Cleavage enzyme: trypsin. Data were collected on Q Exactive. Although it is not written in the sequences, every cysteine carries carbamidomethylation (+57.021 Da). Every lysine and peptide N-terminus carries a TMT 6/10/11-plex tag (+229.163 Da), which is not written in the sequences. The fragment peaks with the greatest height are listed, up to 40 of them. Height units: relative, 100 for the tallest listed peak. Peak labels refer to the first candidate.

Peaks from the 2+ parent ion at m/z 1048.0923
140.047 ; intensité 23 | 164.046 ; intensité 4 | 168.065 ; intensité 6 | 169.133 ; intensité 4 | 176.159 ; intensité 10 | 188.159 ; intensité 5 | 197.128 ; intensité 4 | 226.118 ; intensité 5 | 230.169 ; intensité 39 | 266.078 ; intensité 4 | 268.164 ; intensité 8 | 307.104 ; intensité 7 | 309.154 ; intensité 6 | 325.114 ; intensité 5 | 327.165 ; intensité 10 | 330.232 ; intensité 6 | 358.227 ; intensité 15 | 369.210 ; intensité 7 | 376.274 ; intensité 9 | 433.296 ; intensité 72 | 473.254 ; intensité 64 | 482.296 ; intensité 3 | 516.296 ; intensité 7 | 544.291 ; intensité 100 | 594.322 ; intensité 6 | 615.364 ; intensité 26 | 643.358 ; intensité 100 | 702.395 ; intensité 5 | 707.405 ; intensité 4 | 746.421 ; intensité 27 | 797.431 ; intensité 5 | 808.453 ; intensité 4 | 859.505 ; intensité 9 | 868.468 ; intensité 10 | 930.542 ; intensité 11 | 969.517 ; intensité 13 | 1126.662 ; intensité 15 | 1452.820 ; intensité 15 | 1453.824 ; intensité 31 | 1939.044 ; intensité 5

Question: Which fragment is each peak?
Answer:
* 376.274 = y1
* 433.296 = y2
* 746.421 = y5
* 859.505 = y6
* 930.542 = y7
* 1126.662 = y9
* 1452.820 = y13
* 358.227 = b1
* 473.254 = b2
* 544.291 = b3
* 643.358 = b4
* 797.431 = b6
* 868.468 = b7
* 969.517 = b8
* 330.232 = a1
* 516.296 = a3
* 615.364 = a4
* 169.133 = int(VP-CO)
* 197.128 = int(VP)
* 226.118 = int(PGA)
* 268.164 = int(AVP)
* 327.165 = int(PGAT)
* 369.210 = int(ATPV)
* 482.296 = int(PVAIT)
* 230.169 = intact tag

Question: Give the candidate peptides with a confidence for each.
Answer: QDAVPGATPVAITPDGK
How sure: confident